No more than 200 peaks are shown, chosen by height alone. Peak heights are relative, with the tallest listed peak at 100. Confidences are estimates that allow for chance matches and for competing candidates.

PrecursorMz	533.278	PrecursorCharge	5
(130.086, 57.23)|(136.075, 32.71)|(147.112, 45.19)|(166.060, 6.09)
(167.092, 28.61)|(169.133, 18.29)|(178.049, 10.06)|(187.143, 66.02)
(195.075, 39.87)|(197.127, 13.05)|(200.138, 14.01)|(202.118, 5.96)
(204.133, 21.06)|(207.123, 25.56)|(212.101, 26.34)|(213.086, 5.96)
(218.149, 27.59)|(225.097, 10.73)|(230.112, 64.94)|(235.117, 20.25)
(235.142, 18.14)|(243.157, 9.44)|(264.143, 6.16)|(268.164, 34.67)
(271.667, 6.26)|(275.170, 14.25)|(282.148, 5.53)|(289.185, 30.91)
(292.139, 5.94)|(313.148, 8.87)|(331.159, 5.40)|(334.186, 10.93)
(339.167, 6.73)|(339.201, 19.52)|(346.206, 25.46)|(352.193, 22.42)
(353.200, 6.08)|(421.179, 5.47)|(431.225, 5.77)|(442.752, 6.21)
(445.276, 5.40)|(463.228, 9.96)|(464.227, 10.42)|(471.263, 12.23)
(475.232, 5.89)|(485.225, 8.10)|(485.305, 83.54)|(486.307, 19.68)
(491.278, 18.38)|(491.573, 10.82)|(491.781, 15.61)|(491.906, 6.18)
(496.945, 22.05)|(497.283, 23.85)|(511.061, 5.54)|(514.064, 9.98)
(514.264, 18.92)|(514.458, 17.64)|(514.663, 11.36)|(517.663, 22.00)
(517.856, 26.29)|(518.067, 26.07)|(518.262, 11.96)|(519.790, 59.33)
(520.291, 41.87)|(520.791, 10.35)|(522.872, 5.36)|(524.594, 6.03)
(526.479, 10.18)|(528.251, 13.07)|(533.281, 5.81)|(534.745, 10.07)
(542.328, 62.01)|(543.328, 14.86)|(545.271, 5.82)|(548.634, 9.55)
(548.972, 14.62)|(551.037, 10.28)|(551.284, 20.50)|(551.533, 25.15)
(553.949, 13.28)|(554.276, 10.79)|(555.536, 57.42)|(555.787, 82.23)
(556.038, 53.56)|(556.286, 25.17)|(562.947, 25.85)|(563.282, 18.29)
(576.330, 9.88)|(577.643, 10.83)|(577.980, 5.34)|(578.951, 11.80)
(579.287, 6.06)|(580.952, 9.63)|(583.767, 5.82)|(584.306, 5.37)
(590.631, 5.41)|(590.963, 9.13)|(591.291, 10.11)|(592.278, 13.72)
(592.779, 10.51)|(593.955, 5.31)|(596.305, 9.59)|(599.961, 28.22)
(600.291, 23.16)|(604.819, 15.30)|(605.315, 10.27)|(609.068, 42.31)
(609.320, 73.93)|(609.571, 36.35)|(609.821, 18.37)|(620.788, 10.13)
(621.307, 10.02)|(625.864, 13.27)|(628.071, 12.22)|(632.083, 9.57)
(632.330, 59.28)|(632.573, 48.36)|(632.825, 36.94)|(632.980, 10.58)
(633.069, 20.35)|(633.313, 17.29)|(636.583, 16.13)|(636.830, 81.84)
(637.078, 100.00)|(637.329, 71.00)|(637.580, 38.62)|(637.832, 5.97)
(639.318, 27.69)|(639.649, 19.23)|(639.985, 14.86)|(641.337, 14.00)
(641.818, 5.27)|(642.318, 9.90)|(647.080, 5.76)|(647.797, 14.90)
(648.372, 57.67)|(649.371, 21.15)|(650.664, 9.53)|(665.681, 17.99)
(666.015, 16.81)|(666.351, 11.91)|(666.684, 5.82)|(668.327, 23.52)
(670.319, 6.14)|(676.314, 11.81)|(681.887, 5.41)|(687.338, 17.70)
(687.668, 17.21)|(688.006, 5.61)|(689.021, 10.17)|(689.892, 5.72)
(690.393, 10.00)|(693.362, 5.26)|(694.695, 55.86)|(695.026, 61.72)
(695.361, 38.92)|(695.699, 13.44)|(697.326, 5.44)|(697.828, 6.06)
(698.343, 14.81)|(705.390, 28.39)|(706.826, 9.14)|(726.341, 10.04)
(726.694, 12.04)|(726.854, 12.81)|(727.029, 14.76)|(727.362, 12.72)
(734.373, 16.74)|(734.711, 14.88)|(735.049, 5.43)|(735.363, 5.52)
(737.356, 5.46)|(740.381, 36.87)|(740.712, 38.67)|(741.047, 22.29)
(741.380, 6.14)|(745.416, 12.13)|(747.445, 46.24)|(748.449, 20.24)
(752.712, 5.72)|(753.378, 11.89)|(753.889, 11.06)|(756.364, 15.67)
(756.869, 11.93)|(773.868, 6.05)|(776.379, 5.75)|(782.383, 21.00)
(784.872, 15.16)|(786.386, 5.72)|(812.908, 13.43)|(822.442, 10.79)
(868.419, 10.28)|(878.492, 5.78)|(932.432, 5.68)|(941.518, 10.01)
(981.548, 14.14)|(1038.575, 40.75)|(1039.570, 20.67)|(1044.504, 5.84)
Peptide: TQTIHSTYSHQQVIPH[+57.0215]VYPVAAK
Estimated probability: 0.90
Lower-ranked matches: none close
PTMs: carbamidomethylation on H16 | Molecular formula: C120H184N34O35 | Matched intensity: 37% | Cleavages seen: 18 of 22 | Protein match: Latent-transforming growth factor beta-binding protein 1 (LTBP1, Q14766) | Precursor neutral mass: 2661.354 Da | Residues the ladder does not order: T1-Q2, T7-Y8, H10-Q11, P19-V20
Ions assigned: {"147.112": "y1", "218.149": "y2", "289.185": "y3", "485.305": "y5", "243.157": "y5++", "648.372": "y6", "747.445": "y7", "941.518": "y8", "471.263": "y8++", "1038.575": "y9", "519.790": "y9++", "576.330": "y10++", "625.864": "y11++", "689.892": "y12++", "822.442": "y14++", "548.634": "y14+++", "577.643": "y15+++", "665.681": "y17+++", "694.695": "y18+++", "740.381": "y19+++", "230.112": "b2", "331.159": "b3", "668.327": "b6", "932.432": "b8", "706.826": "b12++", "756.364": "b13++", "812.908": "b14++", "639.318": "b16+++", "726.694": "b18+++", "130.086": "y1-NH3", "200.138": "y2-H2O", "745.416": "y13-NH3++", "212.101": "b2-H2O", "213.086": "b2-NH3", "313.148": "b3-H2O", "282.148": "b5-H2O++", "697.828": "b12-H2O++", "202.118": "a2", "533.281": "p^5", "666.351": "p++++", "268.164": "internal PVA", "339.201": "internal PVAA", "431.225": "internal YPVA", "136.075": "Y immonium", "486.307": "y5 isotope", "520.291": "y9++ isotope", "520.791": "y9++ 2nd isotope", "548.972": "y14+++ isotope", "577.980": "y15+++ isotope", "639.649": "b16+++ isotope", "639.985": "b16+++ 2nd isotope", "649.371": "y6 isotope", "666.015": "y17+++ isotope", "695.026": "y18+++ isotope", "695.361": "y18+++ 2nd isotope", "695.699": "y18+++ 3rd isotope", "727.029": "b18+++ isotope", "727.362": "b18+++ 2nd isotope", "740.712": "y19+++ isotope", "741.047": "y19+++ 2nd isotope", "741.380": "y19+++ 3rd isotope", "748.449": "y7 isotope", "756.869": "b13++ isotope", "1039.570": "y9 isotope"}

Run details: Organism: Homo sapiens. Experimental condition: strain: HEK293T; material: recombinant protein purified from conditioned medium; genotype: wild type; protein: LTBP1. Proteolysis was carried out with trypsin. The measurements used Q Exactive as the mass spectrometer and HCD for fragmentation.